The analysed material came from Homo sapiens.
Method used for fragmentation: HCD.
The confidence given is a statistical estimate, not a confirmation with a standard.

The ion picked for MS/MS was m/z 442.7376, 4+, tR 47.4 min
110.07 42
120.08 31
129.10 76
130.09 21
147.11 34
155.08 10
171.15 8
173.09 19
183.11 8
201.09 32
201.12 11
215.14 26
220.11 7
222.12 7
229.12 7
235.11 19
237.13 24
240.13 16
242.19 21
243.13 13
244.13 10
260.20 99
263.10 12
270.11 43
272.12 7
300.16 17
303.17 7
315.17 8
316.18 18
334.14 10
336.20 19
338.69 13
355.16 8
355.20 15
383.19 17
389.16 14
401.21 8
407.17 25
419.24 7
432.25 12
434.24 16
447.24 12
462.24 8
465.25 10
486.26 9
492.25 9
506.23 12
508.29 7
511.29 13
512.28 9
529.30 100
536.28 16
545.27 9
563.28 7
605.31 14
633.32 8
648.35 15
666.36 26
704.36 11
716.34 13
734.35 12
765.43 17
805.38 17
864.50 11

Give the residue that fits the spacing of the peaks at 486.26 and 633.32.
Taking the difference yields 147.06, in agreement with phenylalanine (F), residue mass 147.07.

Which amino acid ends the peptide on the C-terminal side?
It is lysine (K).

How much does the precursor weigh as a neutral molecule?
1766.921 Da, calculated as (m/z − 1.00728) × 4.

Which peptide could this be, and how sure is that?
#1 LEKDFAAEVVHPGDLK (0.99)

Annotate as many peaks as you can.
- 147.11: y1
- 260.20: y2
- 432.25: y4
- 529.30: y5
- 666.36: y6
- 765.43: y7
- 864.50: y8
- 243.13: b2
- 486.26: b4
- 633.32: b5
- 704.36: b6
- 465.25: b13^3
- 129.10: y1-H2O
- 130.09: y1-NH3
- 242.19: y2-H2O
- 511.29: y5-H2O
- 512.28: y5-NH3
- 648.35: y6-H2O
- 215.14: a2
- 155.08: internal PG
- 173.09: internal AE-CO
- 201.09: internal AE
- 201.12: internal EV-CO
- 229.12: internal EV
- 235.11: internal DF-CO
- 237.13: internal VH
- 244.13: internal KD
- 263.10: internal DF
- 270.11: internal PGD
- 272.12: internal AAE
- 300.16: internal AEV
- 334.14: internal DFA
- 336.20: internal VVH
- 383.19: internal PGDL
- 407.17: internal HPGD
- 462.24: internal KDFA
- 110.07: Imm-H
- 120.08: Imm-F

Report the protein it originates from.
Tyrosine--tRNA ligase, cytoplasmic (YARS1, P54577), residues 295 to 310.